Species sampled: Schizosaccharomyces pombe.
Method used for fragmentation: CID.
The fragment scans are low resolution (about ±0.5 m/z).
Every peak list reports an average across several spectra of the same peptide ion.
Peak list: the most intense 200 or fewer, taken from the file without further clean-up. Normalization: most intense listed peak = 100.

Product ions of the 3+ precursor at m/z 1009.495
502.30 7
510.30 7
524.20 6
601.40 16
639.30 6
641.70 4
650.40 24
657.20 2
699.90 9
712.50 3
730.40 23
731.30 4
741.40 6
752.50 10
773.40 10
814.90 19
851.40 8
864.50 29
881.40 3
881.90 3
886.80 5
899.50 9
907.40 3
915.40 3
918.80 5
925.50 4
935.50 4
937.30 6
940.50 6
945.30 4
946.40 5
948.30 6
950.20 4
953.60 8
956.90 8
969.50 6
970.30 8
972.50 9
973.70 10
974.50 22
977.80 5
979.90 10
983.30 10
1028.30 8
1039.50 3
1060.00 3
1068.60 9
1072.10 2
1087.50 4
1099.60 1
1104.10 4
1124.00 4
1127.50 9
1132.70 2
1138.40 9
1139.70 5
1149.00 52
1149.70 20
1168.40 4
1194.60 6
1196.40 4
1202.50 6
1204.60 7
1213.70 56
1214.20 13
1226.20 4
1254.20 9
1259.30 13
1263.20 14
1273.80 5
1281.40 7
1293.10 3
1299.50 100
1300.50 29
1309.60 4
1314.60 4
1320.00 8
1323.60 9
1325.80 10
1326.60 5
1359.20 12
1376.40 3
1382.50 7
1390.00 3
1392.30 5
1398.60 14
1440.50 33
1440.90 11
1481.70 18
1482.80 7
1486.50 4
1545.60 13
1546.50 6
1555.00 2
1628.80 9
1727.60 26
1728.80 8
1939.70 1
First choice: VAAFLVEPIQGEAGVM(ox)VPDDGYLEEAYK
Match confidence: high, 99%
Share of listed intensity explained: 65%
Identified fragments:
| m/z | ion |
|---|---|
| 502.30 | b5 |
| 510.30 | y4 |
| 601.40 | b6 |
| 639.30 | y5 |
| 650.40 | y11^2 |
| 699.90 | y12^2 |
| 730.40 | b7 |
| 731.30 | b7 isotope |
| 741.40 | b15^2 |
| 752.50 | y6 |
| 773.40 | y13^2 |
| 814.90 | b16^2 |
| 851.40 | y15^2 |
| 864.50 | b17^2 |
| 886.80 | y16^2 |
| 915.40 | y7 |
| 940.50 | b9 |
| 972.50 | y8 |
| 979.90 | y18^2 |
| 1068.60 | b10 |
| 1087.50 | y9 |
| 1138.40 | b22^2 |
| 1149.00 | y21^2 |
| 1194.60 | b23^2 |
| 1202.50 | y10 |
| 1213.70 | y22^2 |
| 1254.20 | y23-H2O^2 |
| 1259.30 | b24^2 |
| 1263.20 | y23^2 |
| 1281.40 | y11-H2O |
| 1299.50 | y11 |
| 1300.50 | y11 isotope |
| 1314.60 | b25-H2O^2 |
| 1323.60 | b25^2 |
| 1359.20 | b26^2 |
| 1398.60 | y12 |
| 1440.50 | b27^2 |
| 1481.70 | b15 |
| 1482.80 | b15 isotope |
| 1545.60 | y13 |
| 1546.50 | y13 isotope |
| 1628.80 | b16 |